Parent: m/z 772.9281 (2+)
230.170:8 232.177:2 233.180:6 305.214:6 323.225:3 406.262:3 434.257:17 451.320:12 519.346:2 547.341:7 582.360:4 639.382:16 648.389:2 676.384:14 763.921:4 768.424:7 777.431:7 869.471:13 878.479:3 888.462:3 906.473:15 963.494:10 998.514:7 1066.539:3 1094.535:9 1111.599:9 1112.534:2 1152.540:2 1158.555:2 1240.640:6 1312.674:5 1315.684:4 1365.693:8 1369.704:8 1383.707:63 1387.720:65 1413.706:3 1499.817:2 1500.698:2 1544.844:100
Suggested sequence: [+304.2071]-ELETEGMK[+304.2071] 99%
Formula: C54[13C]14H115N11[15N]4O22S | Calculated mass: 1543.8413 Da | Precursor error: +0.2 ppm | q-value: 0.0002 | From protein: [F-actin]-monooxygenase MICAL1 (Mical1, D3ZBP4) | Protein positions: 931-938
Peak identities: 305.21: whole tag, 406.26: a1, 434.26: b1, 451.32: y1, 519.35: a2, 547.34: b2, 582.36: y2, 639.38: y3, 648.39: a3, 676.38: b3, 763.92: parent-18^2, 768.42: y4, 777.43: b4, 869.47: y5, 878.48: a5, 888.46: b5-18, 906.47: b5, 963.49: b6, 998.51: y6, 1066.54: a7, 1094.54: b7, 1111.60: y7, 1544.84: parent

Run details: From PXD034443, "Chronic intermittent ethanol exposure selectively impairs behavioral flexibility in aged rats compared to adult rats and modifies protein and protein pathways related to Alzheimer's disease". Source organism: Rattus norvegicus. Sample details: material: hippocampus; time: aged (70 weeks old at start); tmt mix: ethanol gavage and water gavage rats; fraction: 16. The sample was digested using trypsin. Run on Q Exactive HF.